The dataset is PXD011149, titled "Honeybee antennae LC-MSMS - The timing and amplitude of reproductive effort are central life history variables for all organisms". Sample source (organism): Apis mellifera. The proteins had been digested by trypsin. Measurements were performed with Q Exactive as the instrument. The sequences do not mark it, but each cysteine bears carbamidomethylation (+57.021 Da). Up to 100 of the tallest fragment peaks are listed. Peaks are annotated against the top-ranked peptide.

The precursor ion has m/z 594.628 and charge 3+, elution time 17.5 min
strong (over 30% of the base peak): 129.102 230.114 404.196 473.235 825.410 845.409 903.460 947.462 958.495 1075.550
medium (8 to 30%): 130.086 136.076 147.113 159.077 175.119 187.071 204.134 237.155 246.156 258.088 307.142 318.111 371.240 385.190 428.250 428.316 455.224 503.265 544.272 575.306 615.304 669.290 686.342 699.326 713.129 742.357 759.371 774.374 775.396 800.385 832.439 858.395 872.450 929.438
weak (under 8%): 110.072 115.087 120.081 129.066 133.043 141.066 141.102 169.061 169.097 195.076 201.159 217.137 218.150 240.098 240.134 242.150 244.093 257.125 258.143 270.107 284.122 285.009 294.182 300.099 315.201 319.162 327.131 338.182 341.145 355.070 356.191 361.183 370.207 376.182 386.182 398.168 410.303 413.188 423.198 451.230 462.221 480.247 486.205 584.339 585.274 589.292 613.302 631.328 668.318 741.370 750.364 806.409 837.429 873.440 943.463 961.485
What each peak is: [(147.113, "y(1)"), (204.134, "y(2)"), (319.162, "y(3)"), (376.182, "y(4)"), (473.235, "y(5)"), (544.272, "y(6)"), (615.304, "y(7)"), (686.342, "y(8)"), (858.395, "y(10)"), (258.143, "b(2)"), (428.250, "b(4)"), (356.191, "b(7)(2+)"), (825.410, "b(9)"), (129.102, "y(1)-H2O"), (130.086, "y(1)-NH3"), (455.224, "y(5)-H2O"), (240.134, "b(2)-H2O"), (244.093, "internal ADG"), (270.107, "internal PGD"), (284.122, "internal PAD"), (327.131, "internal PGDG"), (341.145, "internal PADG"), (398.168, "internal PADGG")]
Rank 1: KEGLPADGGVGDAAAPGDGK - 99%
Elemental formula: C74H120N22O29 | Calculated monoisotopic mass: 1780.8592 Da | Share of listed intensity explained: 29% | Bonds covered: 13 of 19 | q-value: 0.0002 | Source protein: Fibrous sheath CABYR-binding protein-like (LOC113218723, A0A7M7L314) | Measured neutral mass: 1780.862 Da